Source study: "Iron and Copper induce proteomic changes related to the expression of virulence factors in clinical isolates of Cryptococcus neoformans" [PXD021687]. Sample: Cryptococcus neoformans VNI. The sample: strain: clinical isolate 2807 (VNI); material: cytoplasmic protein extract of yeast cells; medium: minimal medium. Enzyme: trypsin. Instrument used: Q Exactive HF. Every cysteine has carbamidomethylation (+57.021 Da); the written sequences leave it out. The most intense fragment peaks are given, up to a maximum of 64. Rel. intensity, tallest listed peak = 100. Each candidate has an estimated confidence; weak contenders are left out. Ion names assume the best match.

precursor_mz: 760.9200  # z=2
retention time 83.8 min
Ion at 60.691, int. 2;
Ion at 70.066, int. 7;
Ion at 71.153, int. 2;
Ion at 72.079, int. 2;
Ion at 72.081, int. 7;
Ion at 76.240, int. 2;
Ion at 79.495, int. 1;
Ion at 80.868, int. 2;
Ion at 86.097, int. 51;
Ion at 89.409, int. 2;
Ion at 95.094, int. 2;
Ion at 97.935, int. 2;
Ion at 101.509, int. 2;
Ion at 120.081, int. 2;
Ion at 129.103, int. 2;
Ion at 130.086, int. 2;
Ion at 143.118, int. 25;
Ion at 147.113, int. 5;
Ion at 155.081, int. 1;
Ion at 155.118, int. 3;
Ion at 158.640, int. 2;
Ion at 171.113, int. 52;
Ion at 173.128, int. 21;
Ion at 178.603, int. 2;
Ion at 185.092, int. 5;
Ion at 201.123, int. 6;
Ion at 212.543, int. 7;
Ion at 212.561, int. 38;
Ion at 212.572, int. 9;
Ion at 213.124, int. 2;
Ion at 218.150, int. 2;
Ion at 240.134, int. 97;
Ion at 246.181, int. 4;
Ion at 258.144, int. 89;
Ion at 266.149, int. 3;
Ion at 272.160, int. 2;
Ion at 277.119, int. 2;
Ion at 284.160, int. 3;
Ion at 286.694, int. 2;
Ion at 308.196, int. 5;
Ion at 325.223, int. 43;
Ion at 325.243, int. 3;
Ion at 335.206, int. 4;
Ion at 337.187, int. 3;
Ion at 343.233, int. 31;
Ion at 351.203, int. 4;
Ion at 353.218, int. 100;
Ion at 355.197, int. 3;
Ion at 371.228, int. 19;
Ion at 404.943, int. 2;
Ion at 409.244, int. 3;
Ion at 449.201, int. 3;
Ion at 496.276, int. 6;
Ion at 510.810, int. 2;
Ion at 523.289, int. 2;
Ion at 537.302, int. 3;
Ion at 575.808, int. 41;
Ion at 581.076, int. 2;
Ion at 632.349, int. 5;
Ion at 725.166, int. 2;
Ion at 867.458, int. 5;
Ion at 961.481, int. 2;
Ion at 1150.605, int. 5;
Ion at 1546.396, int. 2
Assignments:
70.066,Imm-P
72.081,Imm-V
86.097,Imm-L/I
129.103,y1-H2O
130.086,y1-NH3
143.118,a2
147.113,y1
171.113,b2
173.128,internal-SI-CO
185.092,internal-PS
201.123,internal-SI
240.134,b3-H2O
246.181,y2
258.144,b3
266.149,internal-PSV-H2O
284.160,internal-PSV
343.233,a4
353.218,b4-H2O
371.228,b4
409.244,y3
496.276,y4
537.302,b6-H2O
575.808,y11(2+)
632.349,y12(2+)
867.458,y8
1150.605,y11
Ranked matches:
1. AVSIPSVSGNLSYVK (confidence 99%)
Modifications: none
Formula: C68H113N17O22
Calculated monoisotopic mass: 1519.8246 Da
Explained intensity: 77%
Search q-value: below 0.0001
Organism: Cryptococcus neoformans
Precursor neutral mass: 1519.825 Da